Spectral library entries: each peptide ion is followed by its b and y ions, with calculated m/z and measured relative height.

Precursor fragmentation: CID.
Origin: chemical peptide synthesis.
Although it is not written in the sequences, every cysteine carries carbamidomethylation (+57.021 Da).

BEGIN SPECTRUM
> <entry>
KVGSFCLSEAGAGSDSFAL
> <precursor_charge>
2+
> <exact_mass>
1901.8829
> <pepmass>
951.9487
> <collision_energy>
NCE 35
  886.401:100 (b18 2+)
  1079.519:45 (b10)
  1207.578:45 (b12)
  824.378:41 (y9)
  895.416:41 (y10)
  792.407:37 (b7)
  850.883:34 (b17 2+)
  1008.482:34 (b9)
  879.439:21 (b8)
  1111.490:21 (y12)
  696.320:15 (y7)
  777.349:15 (b16 2+)
  1136.541:15 (b11)
  679.323:11 (b6)
  767.357:11 (y8)
  1466.658:11 (b15)
  1264.599:10 (b13)
  1351.631:9 (b14)
  1024.458:8 (y11)
  519.293:7 (b5)
  1384.605:7 (y14)
  1553.690:7 (b16)
  676.319:6 (b14 2+)
  1224.574:6 (y13)
  604.292:5 (b12 2+)
  1675.727:5 (y17)
  639.298:4 (y6)
  733.833:4 (b15 2+)
  552.266:3 (y5)
  350.207:2 (y3)
  372.224:2 (b4)
  437.239:2 (y4)
  540.263:2 (b10 2+)
  1531.673:2 (y15)
  1700.758:2 (b17)
  1618.705:1 (y16)
END SPECTRUM

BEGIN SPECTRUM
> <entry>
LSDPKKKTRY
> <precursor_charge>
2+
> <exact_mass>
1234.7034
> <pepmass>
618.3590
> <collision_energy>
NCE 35
  460.787:100 (y7 2+)
  695.420:16 (y5)
  567.325:14 (y4)
  527.822:10 (b9 2+)
  920.568:6 (y7)
  439.230:5 (y3)
  518.301:5 (y8 2+)
  561.817:4 (y9 2+)
  412.261:2 (y6 2+)
  669.393:2 (b6)
  797.488:1 (b7)
  823.515:1 (y6)
END SPECTRUM

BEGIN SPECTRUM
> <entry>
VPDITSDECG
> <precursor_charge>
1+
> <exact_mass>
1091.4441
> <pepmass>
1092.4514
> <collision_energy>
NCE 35
  728.346:100 (b7)
  857.389:96 (b8)
  1017.419:67 (b9)
  993.383:45 (y9)
  668.219:29 (y6)
  526.287:22 (b5)
  781.303:20 (y7)
  425.239:9 (b4)
  613.319:9 (b6)
  567.172:6 (y5)
  896.330:5 (y8)
  480.139:4 (y4)
  365.113:2 (y3)
  312.155:1 (b3)
END SPECTRUM